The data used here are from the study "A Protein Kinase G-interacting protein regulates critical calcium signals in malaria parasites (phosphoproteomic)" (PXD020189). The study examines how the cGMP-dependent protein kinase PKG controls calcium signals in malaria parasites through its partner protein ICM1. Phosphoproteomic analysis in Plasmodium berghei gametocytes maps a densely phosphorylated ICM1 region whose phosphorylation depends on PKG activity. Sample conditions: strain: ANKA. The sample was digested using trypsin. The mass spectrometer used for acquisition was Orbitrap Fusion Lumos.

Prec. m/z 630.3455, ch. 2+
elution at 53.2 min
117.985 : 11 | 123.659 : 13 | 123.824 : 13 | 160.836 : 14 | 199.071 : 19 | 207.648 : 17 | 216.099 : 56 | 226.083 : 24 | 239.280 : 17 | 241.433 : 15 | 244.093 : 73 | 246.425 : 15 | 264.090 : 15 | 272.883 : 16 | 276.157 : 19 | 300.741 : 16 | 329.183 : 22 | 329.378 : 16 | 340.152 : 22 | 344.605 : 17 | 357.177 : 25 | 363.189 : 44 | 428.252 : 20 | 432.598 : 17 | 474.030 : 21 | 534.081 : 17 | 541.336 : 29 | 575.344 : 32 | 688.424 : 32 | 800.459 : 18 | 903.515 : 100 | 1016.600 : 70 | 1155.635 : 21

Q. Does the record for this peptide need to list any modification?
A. No reportable modification.

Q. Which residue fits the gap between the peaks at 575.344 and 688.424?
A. A gap of 113.080 fits leucine or isoleucine (L/I), residue mass 113.084.

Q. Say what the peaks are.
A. [(276.157, "y2"), (363.189, "y3"), (575.344, "y5"), (688.424, "y6"), (903.515, "y8"), (1016.600, "y9"), (244.093, "b2"), (357.177, "b3"), (226.083, "b2-H2O"), (340.152, "b3-NH3"), (216.099, "a2"), (329.183, "a3"), (428.252, "internal-SQIV")]

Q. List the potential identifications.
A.
1) NELSQIVISEK | high, 99%

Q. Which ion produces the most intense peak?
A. The peak at m/z 903.515 is the ion y8, which here means the last 8 residues (SQIVISEK), charge 1+.

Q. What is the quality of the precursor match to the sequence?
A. The calculated m/z is 630.3457, so the error is -0.3 ppm.

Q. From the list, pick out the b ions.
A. b2 and b3.

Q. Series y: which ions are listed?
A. y2, y3, y5, y6, y8 and y9.